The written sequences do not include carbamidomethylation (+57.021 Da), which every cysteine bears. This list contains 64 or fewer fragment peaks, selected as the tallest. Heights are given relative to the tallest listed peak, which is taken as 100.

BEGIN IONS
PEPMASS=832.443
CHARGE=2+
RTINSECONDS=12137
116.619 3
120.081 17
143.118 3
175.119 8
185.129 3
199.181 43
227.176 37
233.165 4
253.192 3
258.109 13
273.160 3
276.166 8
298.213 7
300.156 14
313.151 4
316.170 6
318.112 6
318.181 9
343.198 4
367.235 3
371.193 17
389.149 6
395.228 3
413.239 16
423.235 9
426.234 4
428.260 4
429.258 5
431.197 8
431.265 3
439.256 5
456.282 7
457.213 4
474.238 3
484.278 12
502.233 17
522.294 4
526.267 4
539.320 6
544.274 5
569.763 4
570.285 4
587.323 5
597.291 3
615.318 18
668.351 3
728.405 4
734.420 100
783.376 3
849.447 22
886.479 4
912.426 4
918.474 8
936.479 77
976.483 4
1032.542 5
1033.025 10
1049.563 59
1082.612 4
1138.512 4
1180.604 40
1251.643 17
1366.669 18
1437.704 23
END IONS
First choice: LLADAMLSDPTLFTR (high)
Elemental formula: C74H122N18O23S; Theoretical neutral mass: 1662.8651 Da; Explained intensity: 81%; Order not fixed by the main ion series: P10-L12
Peak identities: imm. F 120.081, y1 175.119, internal LA 185.129, a2 199.181, b2 227.176, internal ADA 258.109, y2 276.166, b3 298.213, internal LAD 300.156, internal AML 316.170, internal DAM 318.112, internal LADA 371.193, internal ADAM 389.149, b4-H2O 395.228, b4 413.239, y3 423.235, internal DAML 431.197, a5 456.282, b5 484.278, a6 587.323, b6 615.318, b7 728.405, y6 734.420, y7 849.447, y8-H2O 918.474, y8 936.479, y9-NH3 1032.542, y9 1049.563, y10 1180.604, y11 1251.643, y12 1366.669, y13 1437.704

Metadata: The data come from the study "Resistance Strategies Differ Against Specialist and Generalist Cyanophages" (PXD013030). Experimental condition: organism: Synechococcus; treatment: cyanophage infection. The peptides result from digestion with trypsin. Run on Q Exactive, fragmented with HCD.